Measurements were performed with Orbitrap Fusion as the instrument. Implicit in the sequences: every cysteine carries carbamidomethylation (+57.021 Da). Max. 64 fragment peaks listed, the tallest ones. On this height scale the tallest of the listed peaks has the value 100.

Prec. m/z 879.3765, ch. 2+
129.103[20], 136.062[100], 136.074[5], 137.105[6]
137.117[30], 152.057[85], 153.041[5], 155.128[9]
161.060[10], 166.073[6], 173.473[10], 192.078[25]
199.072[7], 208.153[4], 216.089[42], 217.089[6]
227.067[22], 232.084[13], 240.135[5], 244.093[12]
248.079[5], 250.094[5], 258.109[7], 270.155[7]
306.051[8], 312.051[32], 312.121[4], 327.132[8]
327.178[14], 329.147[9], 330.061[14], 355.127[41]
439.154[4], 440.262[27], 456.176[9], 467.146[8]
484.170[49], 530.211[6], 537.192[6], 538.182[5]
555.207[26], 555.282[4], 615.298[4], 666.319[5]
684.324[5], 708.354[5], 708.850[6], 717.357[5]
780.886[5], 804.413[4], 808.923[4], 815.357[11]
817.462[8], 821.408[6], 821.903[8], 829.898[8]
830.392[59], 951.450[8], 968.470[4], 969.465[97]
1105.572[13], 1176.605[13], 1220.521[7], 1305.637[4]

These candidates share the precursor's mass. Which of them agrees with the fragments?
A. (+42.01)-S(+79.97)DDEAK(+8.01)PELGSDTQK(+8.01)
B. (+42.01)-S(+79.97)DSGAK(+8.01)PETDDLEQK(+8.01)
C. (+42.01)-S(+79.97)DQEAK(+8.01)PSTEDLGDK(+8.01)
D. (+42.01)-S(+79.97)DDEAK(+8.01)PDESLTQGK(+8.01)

C
Number of matched b and y ions: 2 for A, 2 for B, 11 for C and 2 for D.

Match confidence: 0.99
Fragment ions: 137.117 (y(1)-H2O), 155.128 (y(1)), 208.153 (int AK(+8.01)), 227.067 (b(2)-H3PO4), 244.093 (int DQ), 258.109 (int QE), 270.155 (y(2)), 327.178 (y(3)), 329.147 (int QEA), 355.127 (b(3)-H3PO4), 440.262 (y(4)), 484.170 (b(4)-H3PO4), 530.211 (int PSTED), 555.207 (b(5)-H3PO4), 555.282 (y(5)), 666.319 (y(6)-H2O), 684.324 (y(6)), 708.354 (y(13)-H2O 2+), 708.850 (y(13)-NH3 2+), 717.357 (y(13) 2+), 830.392 (prec-H3PO4 2+), 951.450 (y(9)-H2O), 969.465 (y(9)), 1105.572 (y(10)), 1176.605 (y(11)), 1220.521 (b(11)-H3PO4), 1305.637 (y(12))